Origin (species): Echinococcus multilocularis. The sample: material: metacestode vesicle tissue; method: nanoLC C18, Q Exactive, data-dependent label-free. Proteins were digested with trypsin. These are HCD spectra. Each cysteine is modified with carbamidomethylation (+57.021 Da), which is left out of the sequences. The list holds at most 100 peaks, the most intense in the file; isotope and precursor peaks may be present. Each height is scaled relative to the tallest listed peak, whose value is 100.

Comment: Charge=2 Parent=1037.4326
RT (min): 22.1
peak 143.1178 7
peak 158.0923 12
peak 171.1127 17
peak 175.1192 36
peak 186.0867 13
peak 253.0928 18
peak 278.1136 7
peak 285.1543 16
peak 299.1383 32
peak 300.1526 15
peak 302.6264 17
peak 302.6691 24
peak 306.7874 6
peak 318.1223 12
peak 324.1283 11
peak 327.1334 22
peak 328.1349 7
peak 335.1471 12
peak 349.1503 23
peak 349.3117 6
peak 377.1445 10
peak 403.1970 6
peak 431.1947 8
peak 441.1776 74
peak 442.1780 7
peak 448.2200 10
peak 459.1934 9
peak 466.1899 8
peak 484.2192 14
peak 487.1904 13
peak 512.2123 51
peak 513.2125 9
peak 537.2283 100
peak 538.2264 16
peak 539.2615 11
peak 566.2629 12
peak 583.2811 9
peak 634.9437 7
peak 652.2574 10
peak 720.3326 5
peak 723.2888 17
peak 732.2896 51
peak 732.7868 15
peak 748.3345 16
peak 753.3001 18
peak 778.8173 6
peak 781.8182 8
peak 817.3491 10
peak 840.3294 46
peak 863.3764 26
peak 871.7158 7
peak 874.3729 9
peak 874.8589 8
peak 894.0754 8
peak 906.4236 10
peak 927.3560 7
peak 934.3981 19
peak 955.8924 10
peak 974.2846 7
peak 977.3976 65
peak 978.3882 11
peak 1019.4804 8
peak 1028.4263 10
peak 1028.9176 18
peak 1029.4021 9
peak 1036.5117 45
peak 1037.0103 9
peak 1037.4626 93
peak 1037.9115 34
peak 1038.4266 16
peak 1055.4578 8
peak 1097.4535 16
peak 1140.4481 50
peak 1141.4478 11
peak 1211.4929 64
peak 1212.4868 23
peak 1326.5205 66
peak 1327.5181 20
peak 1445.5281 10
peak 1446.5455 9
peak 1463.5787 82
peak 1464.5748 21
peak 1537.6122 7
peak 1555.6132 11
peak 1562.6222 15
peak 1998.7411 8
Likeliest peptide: YYNAVHDAYHSTDAMCR
Est. probability: 0.99
Next best: nothing close
Modified residues: only the fixed ones | Molecular formula: C88H124N26O29S2 | Calculated monoisotopic mass: 2072.8469 Da | Share of listed intensity explained: 74% | Bonds covered: 16 of 16 | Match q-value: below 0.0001 | Organism: Echinococcus multilocularis | Measured neutral mass: 2072.851 Da | Residues the ladder does not order: none
Marked peaks:
- 143.1178: int(AV-CO)
- 158.0923: y1-NH3
- 171.1127: int(AV)
- 175.1192: y1
- 186.0867: int(NA)
- 253.0928: int(HD)
- 278.1136: int(YN)
- 285.1543: int(NAV)
- 299.1383: a2
- 318.1223: y2-NH3
- 324.1283: int(HDA)
- 327.1334: b2
- 328.1349: b2 isotope
- 335.1471: y2
- 349.1503: int(YNA)
- 441.1776: b3
- 442.1780: b3 isotope
- 448.2200: int(YNAV)
- 459.1934: b8-NH3²⁺
- 466.1899: y3
- 484.2192: a4
- 487.1904: int(HDAY)
- 512.2123: b4
- 513.2125: b4 isotope
- 537.2283: y4
- 538.2264: y4 isotope
- 652.2574: y5
- 723.2888: y12-H2O²⁺
- 732.2896: y12²⁺
- 732.7868: y12²⁺ isotope
- 748.3345: b6
- 753.3001: y6
- 781.8182: y13²⁺
- 817.3491: y14²⁺
- 840.3294: y7
- 863.3764: b7
- 874.3729: y15²⁺
- 934.3981: b8
- 955.8924: y16²⁺
- 977.3976: y8
- 1028.4263: precursor-H2O²⁺
- 1028.9176: precursor-NH3²⁺
- 1097.4535: b9
- 1140.4481: y9
- 1141.4478: y9 isotope
- 1211.4929: y10
- 1212.4868: y10 isotope
- 1326.5205: y11
- 1327.5181: y11 isotope
- 1463.5787: y12
- 1464.5748: y12 isotope
- 1537.6122: b13
- 1562.6222: y13